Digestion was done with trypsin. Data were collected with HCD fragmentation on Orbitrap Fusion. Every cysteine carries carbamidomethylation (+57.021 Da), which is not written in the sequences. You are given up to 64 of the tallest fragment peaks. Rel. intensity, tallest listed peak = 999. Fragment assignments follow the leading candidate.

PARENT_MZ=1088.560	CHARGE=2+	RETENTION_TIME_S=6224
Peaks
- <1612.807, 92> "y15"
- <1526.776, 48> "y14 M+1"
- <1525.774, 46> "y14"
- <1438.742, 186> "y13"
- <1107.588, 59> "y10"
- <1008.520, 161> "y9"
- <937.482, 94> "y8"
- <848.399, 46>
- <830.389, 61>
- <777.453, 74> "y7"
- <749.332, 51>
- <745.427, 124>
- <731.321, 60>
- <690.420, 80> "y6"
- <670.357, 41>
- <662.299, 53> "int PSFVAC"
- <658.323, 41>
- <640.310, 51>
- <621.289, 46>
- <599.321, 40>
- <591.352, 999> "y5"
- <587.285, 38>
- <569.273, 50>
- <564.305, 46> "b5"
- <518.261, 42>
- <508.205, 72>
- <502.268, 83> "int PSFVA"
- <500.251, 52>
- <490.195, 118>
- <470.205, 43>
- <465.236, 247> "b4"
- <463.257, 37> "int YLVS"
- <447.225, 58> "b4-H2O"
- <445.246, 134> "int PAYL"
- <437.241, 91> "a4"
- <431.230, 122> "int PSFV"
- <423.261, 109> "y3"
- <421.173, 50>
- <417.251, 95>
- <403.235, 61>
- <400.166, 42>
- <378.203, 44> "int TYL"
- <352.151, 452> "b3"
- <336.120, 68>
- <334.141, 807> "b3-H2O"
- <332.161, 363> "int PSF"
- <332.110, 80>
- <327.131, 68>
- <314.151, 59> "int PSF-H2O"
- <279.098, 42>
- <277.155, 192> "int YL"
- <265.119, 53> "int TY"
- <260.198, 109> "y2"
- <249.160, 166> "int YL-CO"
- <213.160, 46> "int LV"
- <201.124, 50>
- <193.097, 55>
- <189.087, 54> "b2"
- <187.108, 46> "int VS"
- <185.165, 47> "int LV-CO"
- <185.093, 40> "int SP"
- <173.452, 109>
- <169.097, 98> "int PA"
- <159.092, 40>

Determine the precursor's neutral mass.
The value is 2175.105 Da, the product of (m/z − 1.00728) and 2.

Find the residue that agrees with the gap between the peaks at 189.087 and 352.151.
Spacing 163.064 -> tyrosine (Y), residue mass 163.063.

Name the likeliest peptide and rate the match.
{"STYLVSSPSFVACSVPAYLK": "90%"}

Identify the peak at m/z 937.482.
m/z 937.482: y8, the last 8 residues (CSVPAYLK), charge 1+.

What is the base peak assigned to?
The ion at m/z 591.352 is y5, corresponding to the last 5 residues (PAYLK), charge 1+.